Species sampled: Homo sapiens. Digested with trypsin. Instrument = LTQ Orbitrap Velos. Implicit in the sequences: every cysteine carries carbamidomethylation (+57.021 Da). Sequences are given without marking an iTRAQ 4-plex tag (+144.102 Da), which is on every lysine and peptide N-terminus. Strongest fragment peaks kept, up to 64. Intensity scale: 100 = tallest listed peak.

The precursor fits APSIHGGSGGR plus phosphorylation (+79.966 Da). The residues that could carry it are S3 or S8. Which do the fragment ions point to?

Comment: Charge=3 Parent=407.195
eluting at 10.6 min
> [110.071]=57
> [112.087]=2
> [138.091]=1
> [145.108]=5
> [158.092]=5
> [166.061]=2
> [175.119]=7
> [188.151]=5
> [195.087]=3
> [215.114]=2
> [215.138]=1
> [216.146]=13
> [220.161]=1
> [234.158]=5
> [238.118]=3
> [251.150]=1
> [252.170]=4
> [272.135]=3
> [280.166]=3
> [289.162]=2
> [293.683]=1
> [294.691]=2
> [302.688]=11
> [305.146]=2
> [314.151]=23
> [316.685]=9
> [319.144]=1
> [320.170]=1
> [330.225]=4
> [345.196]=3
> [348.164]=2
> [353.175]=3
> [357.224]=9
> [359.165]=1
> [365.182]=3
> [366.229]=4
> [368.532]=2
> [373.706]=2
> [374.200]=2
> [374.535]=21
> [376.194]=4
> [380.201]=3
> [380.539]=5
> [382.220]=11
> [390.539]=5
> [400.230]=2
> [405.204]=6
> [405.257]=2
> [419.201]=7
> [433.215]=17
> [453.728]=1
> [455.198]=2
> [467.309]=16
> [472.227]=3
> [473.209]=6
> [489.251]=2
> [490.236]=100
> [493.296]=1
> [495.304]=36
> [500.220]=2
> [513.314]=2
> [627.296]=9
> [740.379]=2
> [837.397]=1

y7^2 at 314.151, y5 at 433.215 and y6 at 490.236 will fit S3 but will not fit S8. The peptide is APS[Phospho]IHGGSGGR, with the modification on S3.

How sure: firm
Annotation: 110.071 -> imm(H); 112.087 -> imm(R-NH3); 145.108 -> intact tag; 158.092 -> y1-NH3; 175.119 -> y1; 188.151 -> a1; 195.087 -> int. HG; 215.114 -> y2-NH3; 216.146 -> b1; 251.150 -> int. IH; 272.135 -> y3-NH3; 289.162 -> y3; 305.146 -> y7-H2O^2; 314.151 -> y7^2; 316.685 -> b5-H3PO4^2; 345.196 -> b6-H3PO4^2; 359.165 -> y4-NH3; 373.706 -> b7-H3PO4^2; 374.535 -> precursor-H3PO4^3; 376.194 -> y4; 382.220 -> b3-H3PO4; 405.204 -> y9-H3PO4^2; 433.215 -> y5; 453.728 -> y10-H3PO4^2; 472.227 -> y6-H2O; 473.209 -> y6-NH3; 490.236 -> y6; 495.304 -> b4-H3PO4; 627.296 -> y7; 740.379 -> y8